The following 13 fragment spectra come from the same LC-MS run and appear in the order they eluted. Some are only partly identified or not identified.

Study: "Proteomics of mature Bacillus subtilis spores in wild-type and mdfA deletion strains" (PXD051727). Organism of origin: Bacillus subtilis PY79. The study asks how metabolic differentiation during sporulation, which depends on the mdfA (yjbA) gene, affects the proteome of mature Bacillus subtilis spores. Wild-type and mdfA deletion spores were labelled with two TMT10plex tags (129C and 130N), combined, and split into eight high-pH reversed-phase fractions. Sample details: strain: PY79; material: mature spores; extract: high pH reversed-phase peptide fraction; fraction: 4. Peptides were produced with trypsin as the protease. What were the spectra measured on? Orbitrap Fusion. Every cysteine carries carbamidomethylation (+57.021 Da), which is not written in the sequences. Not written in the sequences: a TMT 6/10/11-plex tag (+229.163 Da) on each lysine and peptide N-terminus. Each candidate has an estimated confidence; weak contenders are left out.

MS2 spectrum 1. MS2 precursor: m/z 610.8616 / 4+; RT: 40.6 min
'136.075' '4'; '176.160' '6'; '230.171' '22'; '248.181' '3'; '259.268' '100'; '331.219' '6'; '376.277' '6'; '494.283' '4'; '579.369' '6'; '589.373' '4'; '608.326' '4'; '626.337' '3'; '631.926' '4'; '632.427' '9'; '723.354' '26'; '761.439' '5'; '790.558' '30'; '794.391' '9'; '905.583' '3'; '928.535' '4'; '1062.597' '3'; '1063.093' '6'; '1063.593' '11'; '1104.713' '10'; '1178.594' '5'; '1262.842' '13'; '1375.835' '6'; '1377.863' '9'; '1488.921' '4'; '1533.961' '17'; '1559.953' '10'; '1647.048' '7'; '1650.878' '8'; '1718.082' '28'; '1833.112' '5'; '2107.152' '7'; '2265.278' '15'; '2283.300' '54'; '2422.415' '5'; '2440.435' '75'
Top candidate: TYNN(deam)AIGVDKN(deam)GKK
Est. probability: 98%
Bond coverage: 11 of 13
Matched peaks:
'136.075' '4' Y immonium; '176.160' '6' unassigned; '230.171' '22' cleaved tag; '248.181' '3' unassigned; '259.268' '100' unassigned; '331.219' '6' b1; '376.277' '6' y1; '494.283' '4' b2; '579.369' '6' unassigned; '589.373' '4' unassigned; '608.326' '4' b3; '626.337' '3' unassigned; '631.926' '4' y5(2+); '632.427' '9' unassigned; '723.354' '26' b4; '761.439' '5' unassigned; '790.558' '30' y3; '794.391' '9' b5; '905.583' '3' y4; '928.535' '4' unassigned; '1062.597' '3' unassigned; '1063.093' '6' unassigned; '1063.593' '11' unassigned; '1104.713' '10' unassigned; '1178.594' '5' b9; '1262.842' '13' y5; '1375.835' '6' unassigned; '1377.863' '9' y6; '1488.921' '4' unassigned; '1533.961' '17' y8; '1559.953' '10' unassigned; '1647.048' '7' y9; '1650.878' '8' b11; '1718.082' '28' y10; '1833.112' '5' y11; '2107.152' '7' unassigned; '2265.278' '15' unassigned; '2283.300' '54' unassigned; '2422.415' '5' unassigned; '2440.435' '75' precursor

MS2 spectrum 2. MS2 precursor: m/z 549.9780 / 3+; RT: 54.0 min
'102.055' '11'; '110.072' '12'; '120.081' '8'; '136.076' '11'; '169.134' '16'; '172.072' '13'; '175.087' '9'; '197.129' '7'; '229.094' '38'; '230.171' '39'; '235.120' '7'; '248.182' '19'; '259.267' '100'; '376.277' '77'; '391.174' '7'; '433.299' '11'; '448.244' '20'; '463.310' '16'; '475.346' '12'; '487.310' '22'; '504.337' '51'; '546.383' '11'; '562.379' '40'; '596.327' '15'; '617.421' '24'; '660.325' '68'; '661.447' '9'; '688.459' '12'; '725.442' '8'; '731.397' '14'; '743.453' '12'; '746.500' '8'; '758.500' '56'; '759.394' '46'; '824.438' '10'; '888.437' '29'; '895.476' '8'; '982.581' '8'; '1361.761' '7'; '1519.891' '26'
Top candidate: M(ox)APDVEAALQK selected as M+1
Est. probability: 99%
Bond coverage: 8 of 10
Matched peaks:
'102.055' '11' E immonium; '110.072' '12' unassigned; '120.081' '8' unassigned; '136.076' '11' unassigned; '169.134' '16' unassigned; '172.072' '13' unassigned; '175.087' '9' unassigned; '197.129' '7' unassigned; '229.094' '38' unassigned; '230.171' '39' cleaved tag; '235.120' '7' unassigned; '248.182' '19' unassigned; '259.267' '100' unassigned; '376.277' '77' y1; '391.174' '7' unassigned; '433.299' '11' unassigned; '448.244' '20' b2; '463.310' '16' unassigned; '475.346' '12' unassigned; '487.310' '22' y2-NH3; '504.337' '51' y2; '546.383' '11' unassigned; '562.379' '40' unassigned; '596.327' '15' b4-CH4SO; '617.421' '24' y3; '660.325' '68' b4; '661.447' '9' unassigned; '688.459' '12' y4; '725.442' '8' unassigned; '731.397' '14' a5; '743.453' '12' unassigned; '746.500' '8' unassigned; '758.500' '56' unassigned; '759.394' '46' b5; '824.438' '10' b6-CH4SO; '888.437' '29' b6; '895.476' '8' b7-CH4SO; '982.581' '8' unassigned; '1361.761' '7' unassigned; '1519.891' '26' unassigned

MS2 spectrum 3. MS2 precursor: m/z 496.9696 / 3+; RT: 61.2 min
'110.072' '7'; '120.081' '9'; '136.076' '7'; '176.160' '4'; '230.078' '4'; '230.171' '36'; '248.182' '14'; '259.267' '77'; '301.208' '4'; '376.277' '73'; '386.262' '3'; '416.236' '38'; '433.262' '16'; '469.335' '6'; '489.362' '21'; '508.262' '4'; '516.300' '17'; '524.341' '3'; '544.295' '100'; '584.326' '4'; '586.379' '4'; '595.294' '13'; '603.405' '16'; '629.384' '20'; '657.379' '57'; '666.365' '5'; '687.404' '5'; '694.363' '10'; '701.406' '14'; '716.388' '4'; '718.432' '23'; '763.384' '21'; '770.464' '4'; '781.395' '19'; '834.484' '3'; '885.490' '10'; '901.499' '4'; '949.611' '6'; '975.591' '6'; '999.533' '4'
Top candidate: ADQLIDNIK selected as M+1
Est. probability: 99%
Bond coverage: 8 of 8
Matched peaks:
'110.072' '7' unassigned; '120.081' '9' unassigned; '136.076' '7' unassigned; '176.160' '4' unassigned; '230.078' '4' internal DN; '230.171' '36' cleaved tag; '248.182' '14' unassigned; '259.267' '77' unassigned; '301.208' '4' b1; '376.277' '73' y1; '386.262' '3' unassigned; '416.236' '38' b2; '433.262' '16' unassigned; '469.335' '6' unassigned; '489.362' '21' y2; '508.262' '4' unassigned; '516.300' '17' a3; '524.341' '3' unassigned; '544.295' '100' b3; '584.326' '4' unassigned; '586.379' '4' y3-NH3; '595.294' '13' unassigned; '603.405' '16' y3; '629.384' '20' a4; '657.379' '57' b4; '666.365' '5' unassigned; '687.404' '5' unassigned; '694.363' '10' unassigned; '701.406' '14' y4-NH3; '716.388' '4' unassigned; '718.432' '23' y4; '763.384' '21' unassigned; '770.464' '4' b5; '781.395' '19' unassigned; '834.484' '3' unassigned; '885.490' '10' b6; '901.499' '4' unassigned; '949.611' '6' unassigned; '975.591' '6' unassigned; '999.533' '4' b7

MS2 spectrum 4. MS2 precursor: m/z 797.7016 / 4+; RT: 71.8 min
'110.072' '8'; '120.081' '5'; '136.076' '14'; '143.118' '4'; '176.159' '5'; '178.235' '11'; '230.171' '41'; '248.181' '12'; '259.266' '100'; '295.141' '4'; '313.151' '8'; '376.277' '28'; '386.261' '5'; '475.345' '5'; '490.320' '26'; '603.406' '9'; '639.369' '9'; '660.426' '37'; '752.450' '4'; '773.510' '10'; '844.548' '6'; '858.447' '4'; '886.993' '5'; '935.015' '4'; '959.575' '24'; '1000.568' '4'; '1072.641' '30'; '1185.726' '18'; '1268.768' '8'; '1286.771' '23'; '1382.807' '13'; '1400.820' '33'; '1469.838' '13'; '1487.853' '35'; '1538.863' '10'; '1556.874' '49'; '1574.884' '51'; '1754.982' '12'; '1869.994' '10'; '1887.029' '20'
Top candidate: NKELEITNSSPTNIEVN(deam)ALGINK selected as M+1
Est. probability: 90%
Bond coverage: 16 of 22
Matched peaks:
'110.072' '8' unassigned; '120.081' '5' unassigned; '136.076' '14' unassigned; '143.118' '4' unassigned; '176.159' '5' unassigned; '178.235' '11' unassigned; '230.171' '41' cleaved tag; '248.181' '12' unassigned; '259.266' '100' unassigned; '295.141' '4' internal PTN-H2O; '313.151' '8' internal PTN; '376.277' '28' y1; '386.261' '5' unassigned; '475.345' '5' unassigned; '490.320' '26' y2; '603.406' '9' y3; '639.369' '9' unassigned; '660.426' '37' y4; '752.450' '4' unassigned; '773.510' '10' y5; '844.548' '6' y6; '858.447' '4' unassigned; '886.993' '5' b12(2+); '935.015' '4' b13-H2O(2+); '959.575' '24' y7; '1000.568' '4' b14(2+); '1072.641' '30' b5; '1185.726' '18' b6; '1268.768' '8' b7-H2O; '1286.771' '23' b7; '1382.807' '13' b8-H2O; '1400.820' '33' b8; '1469.838' '13' b9-H2O; '1487.853' '35' b9; '1538.863' '10' unassigned; '1556.874' '49' b10-H2O; '1574.884' '51' b10; '1754.982' '12' b12-H2O; '1869.994' '10' b13-NH3; '1887.029' '20' b13

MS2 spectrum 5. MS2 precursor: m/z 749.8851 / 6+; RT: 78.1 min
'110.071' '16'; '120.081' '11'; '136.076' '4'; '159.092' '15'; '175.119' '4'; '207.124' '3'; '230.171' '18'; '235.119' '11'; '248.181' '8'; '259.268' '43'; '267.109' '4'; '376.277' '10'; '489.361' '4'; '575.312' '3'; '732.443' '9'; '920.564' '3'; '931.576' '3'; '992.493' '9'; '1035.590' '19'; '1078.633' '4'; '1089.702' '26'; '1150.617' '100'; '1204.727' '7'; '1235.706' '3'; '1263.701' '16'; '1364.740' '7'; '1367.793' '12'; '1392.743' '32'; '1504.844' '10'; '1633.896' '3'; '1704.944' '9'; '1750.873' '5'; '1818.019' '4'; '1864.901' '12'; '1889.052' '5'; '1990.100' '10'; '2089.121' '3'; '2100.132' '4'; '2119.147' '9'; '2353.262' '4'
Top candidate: EKGFDDIEWGDDFGAPHETAIAEHYDKPVFITR selected as M+1
Est. probability: 99%
Bond coverage: 19 of 32
Matched peaks:
'110.071' '16' H immonium; '120.081' '11' F immonium; '136.076' '4' Y immonium; '159.092' '15' W immonium; '175.119' '4' y1; '207.124' '3' internal PH-CO; '230.171' '18' cleaved tag; '235.119' '11' internal PH; '248.181' '8' unassigned; '259.268' '43' unassigned; '267.109' '4' internal HE; '376.277' '10' unassigned; '489.361' '4' unassigned; '575.312' '3' unassigned; '732.443' '9' y6; '920.564' '3' b4; '931.576' '3' unassigned; '992.493' '9' unassigned; '1035.590' '19' b5; '1078.633' '4' unassigned; '1089.702' '26' y7; '1150.617' '100' b6; '1204.727' '7' y8; '1235.706' '3' a7; '1263.701' '16' b7; '1364.740' '7' unassigned; '1367.793' '12' y9; '1392.743' '32' b8; '1504.844' '10' y10; '1633.896' '3' y11; '1704.944' '9' y12; '1750.873' '5' b11; '1818.019' '4' y13; '1864.901' '12' unassigned; '1889.052' '5' y14; '1990.100' '10' y15; '2089.121' '3' unassigned; '2100.132' '4' unassigned; '2119.147' '9' y16; '2353.262' '4' y18

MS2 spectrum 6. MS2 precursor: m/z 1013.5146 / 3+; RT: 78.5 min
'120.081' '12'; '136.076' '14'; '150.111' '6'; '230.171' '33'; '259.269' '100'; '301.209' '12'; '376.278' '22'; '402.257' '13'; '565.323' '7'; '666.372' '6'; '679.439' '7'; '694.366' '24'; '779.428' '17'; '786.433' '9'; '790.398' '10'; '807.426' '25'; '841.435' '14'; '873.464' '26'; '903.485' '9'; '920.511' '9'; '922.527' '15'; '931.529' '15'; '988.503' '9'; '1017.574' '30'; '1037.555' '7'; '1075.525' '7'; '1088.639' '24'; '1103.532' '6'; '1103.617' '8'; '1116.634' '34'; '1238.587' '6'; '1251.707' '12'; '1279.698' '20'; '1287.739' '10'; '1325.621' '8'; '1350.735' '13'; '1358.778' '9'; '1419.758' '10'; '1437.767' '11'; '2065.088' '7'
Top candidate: YREEIPVYASFQSYSDSPQWISR selected as M+1
Est. probability: 90%
Bond coverage: 11 of 22
Matched peaks:
'120.081' '12' F immonium; '136.076' '14' Y immonium; '150.111' '6' unassigned; '230.171' '33' cleaved tag; '259.269' '100' unassigned; '301.209' '12' unassigned; '376.278' '22' unassigned; '402.257' '13' unassigned; '565.323' '7' unassigned; '666.372' '6' unassigned; '679.439' '7' unassigned; '694.366' '24' unassigned; '779.428' '17' a4; '786.433' '9' y6; '790.398' '10' b4-NH3; '807.426' '25' b4; '841.435' '14' unassigned; '873.464' '26' y7; '903.485' '9' b5-NH3; '920.511' '9' b5; '922.527' '15' unassigned; '931.529' '15' unassigned; '988.503' '9' unassigned; '1017.574' '30' unassigned; '1037.555' '7' unassigned; '1075.525' '7' y9; '1088.639' '24' a7; '1103.532' '6' unassigned; '1103.617' '8' unassigned; '1116.634' '34' b7; '1238.587' '6' y10; '1251.707' '12' a8; '1279.698' '20' b8; '1287.739' '10' unassigned; '1325.621' '8' y11; '1350.735' '13' b9; '1358.778' '9' unassigned; '1419.758' '10' b10-H2O; '1437.767' '11' b10; '2065.088' '7' unassigned

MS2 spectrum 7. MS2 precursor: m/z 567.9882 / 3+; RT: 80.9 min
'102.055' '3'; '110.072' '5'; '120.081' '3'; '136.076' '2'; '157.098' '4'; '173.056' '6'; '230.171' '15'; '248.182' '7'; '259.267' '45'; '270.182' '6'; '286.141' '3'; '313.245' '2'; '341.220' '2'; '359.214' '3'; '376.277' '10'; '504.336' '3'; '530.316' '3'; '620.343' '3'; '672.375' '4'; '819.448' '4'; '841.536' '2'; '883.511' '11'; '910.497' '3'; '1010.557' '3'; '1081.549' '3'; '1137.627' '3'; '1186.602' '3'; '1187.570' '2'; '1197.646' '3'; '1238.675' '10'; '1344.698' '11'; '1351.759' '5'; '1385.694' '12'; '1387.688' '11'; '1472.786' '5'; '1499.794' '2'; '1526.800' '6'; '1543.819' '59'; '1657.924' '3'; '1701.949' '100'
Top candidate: unidentified

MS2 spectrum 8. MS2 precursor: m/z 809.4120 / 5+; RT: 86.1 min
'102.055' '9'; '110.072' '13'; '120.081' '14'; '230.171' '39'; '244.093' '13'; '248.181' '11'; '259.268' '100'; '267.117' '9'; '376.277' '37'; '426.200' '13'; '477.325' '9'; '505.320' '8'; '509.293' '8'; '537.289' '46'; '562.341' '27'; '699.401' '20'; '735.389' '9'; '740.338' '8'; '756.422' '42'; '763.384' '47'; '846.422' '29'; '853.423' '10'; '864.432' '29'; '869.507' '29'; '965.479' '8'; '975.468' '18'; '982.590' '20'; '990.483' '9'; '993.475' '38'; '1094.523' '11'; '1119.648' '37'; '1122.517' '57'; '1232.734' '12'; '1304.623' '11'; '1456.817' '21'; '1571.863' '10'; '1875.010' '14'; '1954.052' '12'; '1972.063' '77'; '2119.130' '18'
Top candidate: YGSPETEEISLN(deam)GAVM(ox)FPGFVDSHLHLIGHGEK
Est. probability: 75%
Alternatives: YGSPETEEISLNGAVM(ox)FPGFVDSHLHLIGHGEK selected as M+1 (15%)
Matched peaks, taking the likeliest candidate:
'102.055' '9' E immonium; '110.072' '13' H immonium; '120.081' '14' F immonium; '230.171' '39' cleaved tag; '244.093' '13' internal N(deam)GA; '248.181' '11' unassigned; '259.268' '100' unassigned; '267.117' '9' unassigned; '376.277' '37' y1; '426.200' '13' unassigned; '477.325' '9' unassigned; '505.320' '8' y2; '509.293' '8' a3; '537.289' '46' b3; '562.341' '27' y3; '699.401' '20' y4; '735.389' '9' a5; '740.338' '8' unassigned; '756.422' '42' y5; '763.384' '47' b5; '846.422' '29' b6-H2O; '853.423' '10' unassigned; '864.432' '29' b6; '869.507' '29' y6; '965.479' '8' a7; '975.468' '18' b7-H2O; '982.590' '20' y7; '990.483' '9' unassigned; '993.475' '38' b7; '1094.523' '11' a8; '1119.648' '37' y8; '1122.517' '57' b8; '1232.734' '12' y9; '1304.623' '11' b10-H2O; '1456.817' '21' y11; '1571.863' '10' y12; '1875.010' '14' y15; '1954.052' '12' y16-H2O; '1972.063' '77' y16; '2119.130' '18' y17

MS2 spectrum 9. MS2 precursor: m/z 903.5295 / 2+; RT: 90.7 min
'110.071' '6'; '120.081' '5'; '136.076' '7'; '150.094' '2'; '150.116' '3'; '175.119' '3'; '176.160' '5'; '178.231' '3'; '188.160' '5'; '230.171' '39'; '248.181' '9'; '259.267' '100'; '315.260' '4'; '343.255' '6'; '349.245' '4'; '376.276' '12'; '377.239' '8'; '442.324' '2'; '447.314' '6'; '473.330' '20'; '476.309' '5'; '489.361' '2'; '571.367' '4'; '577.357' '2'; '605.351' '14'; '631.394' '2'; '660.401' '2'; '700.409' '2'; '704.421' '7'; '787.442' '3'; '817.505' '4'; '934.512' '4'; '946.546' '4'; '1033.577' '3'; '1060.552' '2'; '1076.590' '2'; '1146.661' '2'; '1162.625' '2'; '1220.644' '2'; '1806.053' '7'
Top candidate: FVEVLEESGLPK selected as M+1
Est. probability: 99%
Bond coverage: 9 of 11
Matched peaks:
'110.071' '6' unassigned; '120.081' '5' F immonium; '136.076' '7' unassigned; '150.094' '2' unassigned; '150.116' '3' unassigned; '175.119' '3' unassigned; '176.160' '5' unassigned; '178.231' '3' unassigned; '188.160' '5' unassigned; '230.171' '39' cleaved tag; '248.181' '9' unassigned; '259.267' '100' unassigned; '315.260' '4' unassigned; '343.255' '6' unassigned; '349.245' '4' a1; '376.276' '12' y1; '377.239' '8' b1; '442.324' '2' unassigned; '447.314' '6' unassigned; '473.330' '20' y2; '476.309' '5' b2; '489.361' '2' unassigned; '571.367' '4' unassigned; '577.357' '2' a3; '605.351' '14' b3; '631.394' '2' unassigned; '660.401' '2' unassigned; '700.409' '2' unassigned; '704.421' '7' b4; '787.442' '3' unassigned; '817.505' '4' b5; '934.512' '4' unassigned; '946.546' '4' b6; '1033.577' '3' unassigned; '1060.552' '2' unassigned; '1076.590' '2' unassigned; '1146.661' '2' unassigned; '1162.625' '2' b8; '1220.644' '2' unassigned; '1806.053' '7' unassigned

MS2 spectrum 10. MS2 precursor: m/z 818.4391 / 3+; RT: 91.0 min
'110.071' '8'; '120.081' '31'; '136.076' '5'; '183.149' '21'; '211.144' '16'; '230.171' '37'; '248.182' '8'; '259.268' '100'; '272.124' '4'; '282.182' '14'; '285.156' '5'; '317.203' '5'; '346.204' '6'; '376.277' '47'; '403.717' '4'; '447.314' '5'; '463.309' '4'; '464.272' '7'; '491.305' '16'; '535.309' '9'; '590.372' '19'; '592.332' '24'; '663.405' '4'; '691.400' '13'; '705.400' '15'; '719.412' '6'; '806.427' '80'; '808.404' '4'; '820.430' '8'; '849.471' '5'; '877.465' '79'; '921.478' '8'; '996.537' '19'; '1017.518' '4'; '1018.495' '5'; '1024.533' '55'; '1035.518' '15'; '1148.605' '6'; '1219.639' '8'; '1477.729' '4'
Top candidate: SFAGVDAFPIALNTN(deam)DVDK
Est. probability: 99%
Bond coverage: 17 of 18
Matched peaks:
'110.071' '8' unassigned; '120.081' '31' F immonium; '136.076' '5' unassigned; '183.149' '21' internal PI-CO; '211.144' '16' internal PI; '230.171' '37' cleaved tag; '248.182' '8' unassigned; '259.268' '100' unassigned; '272.124' '4' internal GVD; '282.182' '14' internal PIA; '285.156' '5' unassigned; '317.203' '5' b1; '346.204' '6' unassigned; '376.277' '47' y1; '403.717' '4' unassigned; '447.314' '5' unassigned; '463.309' '4' unassigned; '464.272' '7' b2; '491.305' '16' y2; '535.309' '9' b3; '590.372' '19' y3; '592.332' '24' b4; '663.405' '4' a5; '691.400' '13' b5; '705.400' '15' y4; '719.412' '6' unassigned; '806.427' '80' b6; '808.404' '4' unassigned; '820.430' '8' y5; '849.471' '5' a7; '877.465' '79' b7; '921.478' '8' y6; '996.537' '19' a8; '1017.518' '4' unassigned; '1018.495' '5' y7-NH3; '1024.533' '55' b8; '1035.518' '15' y7; '1148.605' '6' y8; '1219.639' '8' y9; '1477.729' '4' unassigned

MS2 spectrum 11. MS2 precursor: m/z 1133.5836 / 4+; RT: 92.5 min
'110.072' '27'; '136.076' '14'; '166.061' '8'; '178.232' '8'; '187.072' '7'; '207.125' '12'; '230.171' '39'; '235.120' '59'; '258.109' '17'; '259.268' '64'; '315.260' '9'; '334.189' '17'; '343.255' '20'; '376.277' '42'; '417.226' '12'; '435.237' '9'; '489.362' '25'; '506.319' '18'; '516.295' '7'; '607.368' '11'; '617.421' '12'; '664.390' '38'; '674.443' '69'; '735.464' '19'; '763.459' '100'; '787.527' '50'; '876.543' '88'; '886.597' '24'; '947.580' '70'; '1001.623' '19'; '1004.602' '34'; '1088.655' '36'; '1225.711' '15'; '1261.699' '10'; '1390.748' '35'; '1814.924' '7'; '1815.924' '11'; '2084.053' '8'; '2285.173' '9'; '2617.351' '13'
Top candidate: LYTGVLAGEQEYNFVPHVTVGQNLSDDEHSDVLGQLK selected as M+1
Est. probability: 80%
Alternatives: LYTGVLAGEQEYN(deam)FVPHVTVGQNLSDDEHSDVLGQLK (10%); LYTGVLAGEQEYNFVPHVTVGQN(deam)LSDDEHSDVLGQLK (5%)
Matched peaks, taking the likeliest candidate:
'110.072' '27' H immonium; '136.076' '14' Y immonium; '166.061' '8' unassigned; '178.232' '8' unassigned; '187.072' '7' internal GE; '207.125' '12' internal PH-CO; '230.171' '39' cleaved tag; '235.120' '59' internal PH; '258.109' '17' internal EQ; '259.268' '64' unassigned; '315.260' '9' a1; '334.189' '17' internal VPH; '343.255' '20' b1; '376.277' '42' y1; '417.226' '12' unassigned; '435.237' '9' internal PHVT; '489.362' '25' y2; '506.319' '18' b2; '516.295' '7' unassigned; '607.368' '11' b3; '617.421' '12' y3; '664.390' '38' b4; '674.443' '69' y4; '735.464' '19' a5; '763.459' '100' b5; '787.527' '50' y5; '876.543' '88' b6; '886.597' '24' y6; '947.580' '70' b7; '1001.623' '19' y7; '1004.602' '34' b8; '1088.655' '36' y8; '1225.711' '15' y9; '1261.699' '10' b10; '1390.748' '35' b11; '1814.924' '7' b14; '1815.924' '11' b14 isotope; '2084.053' '8' y17; '2285.173' '9' unassigned; '2617.351' '13' y22

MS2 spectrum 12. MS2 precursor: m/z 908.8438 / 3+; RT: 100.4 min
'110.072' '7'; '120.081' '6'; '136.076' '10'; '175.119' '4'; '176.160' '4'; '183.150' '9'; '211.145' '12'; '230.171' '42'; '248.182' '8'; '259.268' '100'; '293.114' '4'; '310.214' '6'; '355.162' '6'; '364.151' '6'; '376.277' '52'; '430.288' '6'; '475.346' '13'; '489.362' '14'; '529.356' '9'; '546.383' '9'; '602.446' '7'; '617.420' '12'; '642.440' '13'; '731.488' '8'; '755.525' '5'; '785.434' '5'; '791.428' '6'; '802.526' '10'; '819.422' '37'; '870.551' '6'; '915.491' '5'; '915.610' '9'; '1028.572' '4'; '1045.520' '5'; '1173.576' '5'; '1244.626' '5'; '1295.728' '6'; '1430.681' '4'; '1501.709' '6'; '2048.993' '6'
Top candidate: TVVLIDESLTEGPLIENVHFIR selected as M+1
Est. probability: 70%
Alternatives: TVVLIDESLTEGPLIEN(deam)VHFIR (20%)
Matched peaks, taking the likeliest candidate:
'110.072' '7' H immonium; '120.081' '6' F immonium; '136.076' '10' unassigned; '175.119' '4' y1; '176.160' '4' unassigned; '183.150' '9' unassigned; '211.145' '12' unassigned; '230.171' '42' cleaved tag; '248.182' '8' unassigned; '259.268' '100' unassigned; '293.114' '4' unassigned; '310.214' '6' unassigned; '355.162' '6' unassigned; '364.151' '6' unassigned; '376.277' '52' unassigned; '430.288' '6' b2; '475.346' '13' unassigned; '489.362' '14' unassigned; '529.356' '9' b3; '546.383' '9' unassigned; '602.446' '7' unassigned; '617.420' '12' unassigned; '642.440' '13' b4; '731.488' '8' unassigned; '755.525' '5' b5; '785.434' '5' unassigned; '791.428' '6' unassigned; '802.526' '10' unassigned; '819.422' '37' unassigned; '870.551' '6' b6; '915.491' '5' unassigned; '915.610' '9' unassigned; '1028.572' '4' unassigned; '1045.520' '5' unassigned; '1173.576' '5' unassigned; '1244.626' '5' unassigned; '1295.728' '6' unassigned; '1430.681' '4' unassigned; '1501.709' '6' unassigned; '2048.993' '6' unassigned

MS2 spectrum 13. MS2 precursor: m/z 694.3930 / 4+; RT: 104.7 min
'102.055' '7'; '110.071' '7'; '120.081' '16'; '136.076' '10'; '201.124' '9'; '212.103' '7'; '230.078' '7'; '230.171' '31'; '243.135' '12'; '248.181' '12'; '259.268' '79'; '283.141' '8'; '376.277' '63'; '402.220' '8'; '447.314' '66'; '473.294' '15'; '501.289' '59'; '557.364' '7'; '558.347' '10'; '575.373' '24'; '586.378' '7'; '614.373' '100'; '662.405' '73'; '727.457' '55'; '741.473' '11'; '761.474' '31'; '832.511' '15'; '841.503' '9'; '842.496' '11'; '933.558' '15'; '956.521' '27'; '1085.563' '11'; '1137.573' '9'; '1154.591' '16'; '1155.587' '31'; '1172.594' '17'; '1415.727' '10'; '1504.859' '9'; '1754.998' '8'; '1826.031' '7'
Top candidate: DGVILNDESLELLAQTAVSQAK selected as M+2
Est. probability: 99%
Bond coverage: 15 of 21
Matched peaks:
'102.055' '7' E immonium; '110.071' '7' unassigned; '120.081' '16' unassigned; '136.076' '10' unassigned; '201.124' '9' internal SL; '212.103' '7' unassigned; '230.078' '7' internal ND; '230.171' '31' cleaved tag; '243.135' '12' internal LE; '248.181' '12' unassigned; '259.268' '79' unassigned; '283.141' '8' unassigned; '376.277' '63' y1; '402.220' '8' b2; '447.314' '66' y2; '473.294' '15' a3; '501.289' '59' b3; '557.364' '7' y3-H2O; '558.347' '10' y3-NH3; '575.373' '24' y3; '586.378' '7' a4; '614.373' '100' b4; '662.405' '73' y4; '727.457' '55' b5; '741.473' '11' unassigned; '761.474' '31' y5; '832.511' '15' y6; '841.503' '9' b6; '842.496' '11' unassigned; '933.558' '15' y7; '956.521' '27' b7; '1085.563' '11' b8; '1137.573' '9' unassigned; '1154.591' '16' b9-H2O; '1155.587' '31' b9-NH3; '1172.594' '17' b9; '1415.727' '10' unassigned; '1504.859' '9' unassigned; '1754.998' '8' unassigned; '1826.031' '7' unassigned